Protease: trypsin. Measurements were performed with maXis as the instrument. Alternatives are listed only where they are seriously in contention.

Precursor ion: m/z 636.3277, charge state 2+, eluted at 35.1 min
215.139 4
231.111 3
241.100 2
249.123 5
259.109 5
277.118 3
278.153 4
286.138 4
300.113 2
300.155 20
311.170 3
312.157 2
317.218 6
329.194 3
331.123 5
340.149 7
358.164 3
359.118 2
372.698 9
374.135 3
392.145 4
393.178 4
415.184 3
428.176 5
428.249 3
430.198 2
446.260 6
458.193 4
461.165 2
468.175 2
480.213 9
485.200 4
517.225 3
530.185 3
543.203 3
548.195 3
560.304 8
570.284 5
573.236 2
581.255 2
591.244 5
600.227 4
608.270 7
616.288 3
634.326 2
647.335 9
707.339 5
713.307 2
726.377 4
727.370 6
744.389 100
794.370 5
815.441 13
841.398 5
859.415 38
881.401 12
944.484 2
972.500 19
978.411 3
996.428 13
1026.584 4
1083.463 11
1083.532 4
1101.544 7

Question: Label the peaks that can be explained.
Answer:
y3 +GLK: 317.218
y4 +E: 446.260
y5 +N: 560.304
y6 +S: 647.335
y7 +P: 744.389
y7++: 372.698
y8 +D: 859.415
y9 +I: 972.500
y10 +E: 1101.544
b3 +GLE: 300.155
y4-H2O: 428.249
y7-H2O: 726.377
y8-H2O: 841.398
y10-H2O: 1083.532
internal SNE: 331.123
internal PSNE: 428.176
internal PSNEG: 485.200

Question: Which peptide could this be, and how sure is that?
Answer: GLEIDPSNEGLK
Est. probability: 0.99
Alternative assignments: nothing close

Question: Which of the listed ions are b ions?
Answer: b3.